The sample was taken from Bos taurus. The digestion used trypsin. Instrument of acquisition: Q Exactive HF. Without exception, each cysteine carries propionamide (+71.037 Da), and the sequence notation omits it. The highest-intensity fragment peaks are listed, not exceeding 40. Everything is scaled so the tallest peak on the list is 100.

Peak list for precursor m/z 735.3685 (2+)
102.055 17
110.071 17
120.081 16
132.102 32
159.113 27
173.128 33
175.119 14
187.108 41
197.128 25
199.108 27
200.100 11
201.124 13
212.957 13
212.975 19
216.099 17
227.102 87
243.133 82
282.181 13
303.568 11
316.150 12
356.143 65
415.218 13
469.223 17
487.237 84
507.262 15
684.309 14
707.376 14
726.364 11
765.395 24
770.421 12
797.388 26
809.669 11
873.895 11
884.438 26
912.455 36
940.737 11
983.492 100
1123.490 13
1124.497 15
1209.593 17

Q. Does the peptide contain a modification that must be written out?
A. None to report.

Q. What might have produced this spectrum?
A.
  VSLDVNHFAPEEL (99%)

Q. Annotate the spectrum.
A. imm(E) (102.055) | imm(H) (110.071) | imm(F) (120.081) | y1 (132.102) | a2 (159.113) | int SL-CO (173.128) | b2 (187.108) | int PE-CO (199.108) | int SL (201.124) | int PE (227.102) | y2-H2O (243.133) | b3-H2O (282.181) | int SLD (316.150) | int PEE (356.143) | b4 (415.218) | y4-H2O (469.223) | y4 (487.237) | p-H2O++ (726.364) | b7 (765.395) | b8 (912.455) | b9 (983.492) | b11 (1209.593)

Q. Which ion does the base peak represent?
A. m/z 983.492 is due to b9, that is, the first 9 residues (VSLDVNHFA), charge 1+.

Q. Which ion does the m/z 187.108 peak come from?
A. At m/z 187.108 the ion is b2, which denotes the first 2 residues (VS), charge 1+.